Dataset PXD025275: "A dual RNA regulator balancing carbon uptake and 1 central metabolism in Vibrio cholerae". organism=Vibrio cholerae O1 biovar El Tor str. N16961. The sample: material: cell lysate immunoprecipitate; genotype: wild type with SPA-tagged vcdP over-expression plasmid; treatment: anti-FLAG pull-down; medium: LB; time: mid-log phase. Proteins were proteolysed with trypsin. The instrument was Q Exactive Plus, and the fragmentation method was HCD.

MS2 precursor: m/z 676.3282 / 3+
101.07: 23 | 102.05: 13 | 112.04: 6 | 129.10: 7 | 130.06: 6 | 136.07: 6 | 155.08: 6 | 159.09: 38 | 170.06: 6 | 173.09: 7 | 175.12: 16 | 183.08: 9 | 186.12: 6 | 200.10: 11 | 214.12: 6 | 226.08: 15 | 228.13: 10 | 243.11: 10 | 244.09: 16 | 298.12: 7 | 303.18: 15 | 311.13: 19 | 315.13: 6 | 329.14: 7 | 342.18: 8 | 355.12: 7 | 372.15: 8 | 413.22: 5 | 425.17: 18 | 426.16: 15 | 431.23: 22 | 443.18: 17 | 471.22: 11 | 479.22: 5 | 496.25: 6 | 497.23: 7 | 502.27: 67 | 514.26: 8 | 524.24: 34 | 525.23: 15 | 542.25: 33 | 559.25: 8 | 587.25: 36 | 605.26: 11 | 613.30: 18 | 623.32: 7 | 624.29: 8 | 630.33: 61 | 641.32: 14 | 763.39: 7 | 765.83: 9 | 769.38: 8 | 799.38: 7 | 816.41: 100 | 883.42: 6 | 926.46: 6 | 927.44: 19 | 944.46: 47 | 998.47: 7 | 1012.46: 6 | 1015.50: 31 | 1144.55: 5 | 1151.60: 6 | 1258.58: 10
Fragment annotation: {"Imm-Q": 101.07, "a1": 102.05, "Imm-W": 159.09, "a2": 173.09, "y1": 175.12, "b2-H2O": 183.08, "internal NV-CO": 186.12, "internal AQ": 200.10, "internal NV": 214.12, "internal NE-H2O": 226.08, "internal VQ": 228.13, "internal QN": 243.11, "internal NE": 244.09, "y2": 303.18, "b3-H2O": 311.13, "b3": 329.14, "internal QNV": 342.18, "internal QNE": 372.15, "b4-H2O": 425.17, "b4-NH3": 426.16, "y3": 431.23, "b4": 443.18, "internal VQNE": 471.22, "y4": 502.27, "a5": 514.26, "b5-H2O": 524.24, "b5": 542.25, "y5-NH3": 613.30, "b6-H2O": 623.32, "b6-NH3": 624.29, "y5": 630.33, "b6": 641.32, "b7": 769.38, "y6-NH3": 799.38, "y6": 816.41, "b8": 883.42, "y7-NH3": 927.44, "y7": 944.46, "y8-NH3": 998.47, "b9": 1012.46, "y8": 1015.50, "y9": 1144.55, "y10": 1258.58}
First choice: EAQNVVQNEAQWQAQQR
Match confidence: 0.99
Also possible: -
Monoisotopic mass: 2025.9617 Da
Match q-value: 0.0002